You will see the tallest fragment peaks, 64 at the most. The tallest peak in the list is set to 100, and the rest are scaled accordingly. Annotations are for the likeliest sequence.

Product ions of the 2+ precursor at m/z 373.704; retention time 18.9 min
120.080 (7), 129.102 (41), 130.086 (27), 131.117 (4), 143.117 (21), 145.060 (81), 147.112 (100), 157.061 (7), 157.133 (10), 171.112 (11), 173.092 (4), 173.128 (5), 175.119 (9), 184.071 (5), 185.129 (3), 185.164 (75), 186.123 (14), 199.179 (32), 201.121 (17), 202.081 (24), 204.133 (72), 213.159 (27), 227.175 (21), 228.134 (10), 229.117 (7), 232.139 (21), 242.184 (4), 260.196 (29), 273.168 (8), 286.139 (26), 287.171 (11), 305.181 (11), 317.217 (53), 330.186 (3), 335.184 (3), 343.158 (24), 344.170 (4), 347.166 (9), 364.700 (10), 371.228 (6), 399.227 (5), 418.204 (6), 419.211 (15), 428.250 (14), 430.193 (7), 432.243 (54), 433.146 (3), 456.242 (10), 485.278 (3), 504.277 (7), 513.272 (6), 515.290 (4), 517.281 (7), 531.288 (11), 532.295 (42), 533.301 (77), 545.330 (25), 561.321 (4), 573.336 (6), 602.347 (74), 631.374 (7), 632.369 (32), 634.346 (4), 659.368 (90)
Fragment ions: [(147.112, "y1"), (204.133, "y2"), (317.217, "y3"), (432.243, "y4"), (545.330, "y5"), (273.168, "y5^2+"), (602.347, "y6"), (659.368, "y7"), (330.186, "y7^2+"), (145.060, "b2"), (202.081, "b3"), (430.193, "b5"), (129.102, "y1-H2O"), (130.086, "y1-NH3"), (186.123, "y2-H2O"), (184.071, "b3-H2O"), (364.700, "precursor-H2O^2+"), (143.117, "int(GL-CO)"), (171.112, "int(GL)"), (201.121, "int(LD-CO)"), (228.134, "int(GGL)"), (229.117, "int(LD)"), (286.139, "int(GLD)"), (343.158, "int(GGLD)")]
Peptide candidates:
#1 SGGLDIGK (firm)
Calculated monoisotopic mass: 745.3970 Da; Matched intensity: 59%; Bond coverage: 7 of 7; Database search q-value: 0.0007; Organism: Caenorhabditis elegans; Observed mass: 745.393 Da; Residues whose order the peaks leave open: none

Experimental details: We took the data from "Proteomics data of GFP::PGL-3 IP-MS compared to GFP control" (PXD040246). Sample organism: Caenorhabditis elegans. Experimental condition: material: embryos; treatment: heat stress (26 °C); extract: GFP-Trap immunoprecipitation. Peptides were generated by digestion with trypsin. These are HCD spectra acquired on Orbitrap Exploris 480.